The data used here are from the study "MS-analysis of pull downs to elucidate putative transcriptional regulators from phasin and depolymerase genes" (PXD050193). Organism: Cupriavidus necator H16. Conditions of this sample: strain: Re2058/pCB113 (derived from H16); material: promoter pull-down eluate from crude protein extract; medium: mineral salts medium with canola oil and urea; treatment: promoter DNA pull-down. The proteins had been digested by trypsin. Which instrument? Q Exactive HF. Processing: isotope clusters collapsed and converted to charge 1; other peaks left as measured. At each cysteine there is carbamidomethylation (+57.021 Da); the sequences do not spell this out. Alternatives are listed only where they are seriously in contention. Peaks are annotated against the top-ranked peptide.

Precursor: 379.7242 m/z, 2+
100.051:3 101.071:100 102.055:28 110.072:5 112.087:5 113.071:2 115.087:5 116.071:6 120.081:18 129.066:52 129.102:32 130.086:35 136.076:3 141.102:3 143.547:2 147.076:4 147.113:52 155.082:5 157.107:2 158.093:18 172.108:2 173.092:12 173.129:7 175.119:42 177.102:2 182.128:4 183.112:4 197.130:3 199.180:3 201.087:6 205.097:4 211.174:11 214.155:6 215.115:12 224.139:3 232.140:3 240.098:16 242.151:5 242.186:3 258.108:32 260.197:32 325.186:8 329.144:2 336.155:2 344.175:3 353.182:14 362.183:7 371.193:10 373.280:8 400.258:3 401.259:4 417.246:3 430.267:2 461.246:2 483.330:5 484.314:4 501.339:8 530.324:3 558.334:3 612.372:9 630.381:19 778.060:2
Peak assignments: 147.113 y1 +K; 260.197 y2 +L; 373.280 y3 +I; 501.339 y4 +Q; 630.381 y5 +E; 129.066 b2 +GA; 258.108 b3 +E; 129.102 y1-H2O; 130.086 y1-NH3; 242.186 y2-H2O; 483.330 y4-H2O; 484.314 y4-NH3; 612.372 y5-H2O; 240.098 b3-H2O; 101.071 a2; 173.092 int. AE-CO; 201.087 int. AE; 214.155 int. QI-CO; 242.151 int. QI; 329.144 int. AEQ; 353.182 int. EQI-H2O; 371.193 int. EQI; 102.055 Imm-E
Putative peptide: GAEQILK (98%)
Formula: C33H59N9O11 | Monoisotopic mass: 757.4334 Da | Precursor mass error: +0.6 ppm | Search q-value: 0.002 | Measured neutral mass: 757.434 Da | Order taken from the database: G1-A2